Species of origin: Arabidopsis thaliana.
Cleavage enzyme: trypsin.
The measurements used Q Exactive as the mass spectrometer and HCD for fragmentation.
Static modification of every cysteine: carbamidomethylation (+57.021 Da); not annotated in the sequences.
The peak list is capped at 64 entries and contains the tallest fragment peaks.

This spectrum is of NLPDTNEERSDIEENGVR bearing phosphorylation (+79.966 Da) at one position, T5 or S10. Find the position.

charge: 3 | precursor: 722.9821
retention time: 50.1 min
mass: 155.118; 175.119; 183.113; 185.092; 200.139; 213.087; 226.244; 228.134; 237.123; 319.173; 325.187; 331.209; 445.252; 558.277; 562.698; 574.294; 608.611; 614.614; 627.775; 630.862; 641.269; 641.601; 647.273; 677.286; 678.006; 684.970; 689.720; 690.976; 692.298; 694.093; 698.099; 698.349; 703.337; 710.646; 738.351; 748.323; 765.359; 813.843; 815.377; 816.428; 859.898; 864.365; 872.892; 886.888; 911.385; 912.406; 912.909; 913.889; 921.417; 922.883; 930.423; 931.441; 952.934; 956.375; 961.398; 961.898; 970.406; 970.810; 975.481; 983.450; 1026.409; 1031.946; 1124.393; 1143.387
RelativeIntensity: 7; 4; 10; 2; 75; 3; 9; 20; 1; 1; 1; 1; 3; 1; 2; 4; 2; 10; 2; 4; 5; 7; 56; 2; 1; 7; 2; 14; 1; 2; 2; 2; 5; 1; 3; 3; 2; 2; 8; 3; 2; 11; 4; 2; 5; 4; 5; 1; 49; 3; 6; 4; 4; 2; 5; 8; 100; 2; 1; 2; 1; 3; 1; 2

The ion evidence from y10 2+ at 627.775, y11 2+ at 692.298 and y13 2+ at 813.843 matches a modified S10 and not a modification on T5. The site of modification is S10; the peptide is NLPDTNEERS[+79.9663]DIEENGVR.

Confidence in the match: secure, 99%
Assigned peaks:
- y1, 175.12
- PD-CO internal, 185.09
- a2, 200.14
- PD internal, 213.09
- b2, 228.13
- b3, 325.19
- y3, 331.21
- y4, 445.25
- y5, 574.29
- y10 2+, 627.78
- y16 3+, 647.27
- y17 3+, 684.97
- y11 2+, 692.30
- y6, 703.34
- y13 2+, 813.84
- y14-H3PO4 2+, 815.38
- y7, 816.43
- y14 2+, 864.37
- y15-H3PO4 2+, 872.89
- y16-H3PO4 2+, 921.42
- y8, 931.44
- y16-H2O 2+, 961.40
- y16-NH3 2+, 961.90
- y16 2+, 970.41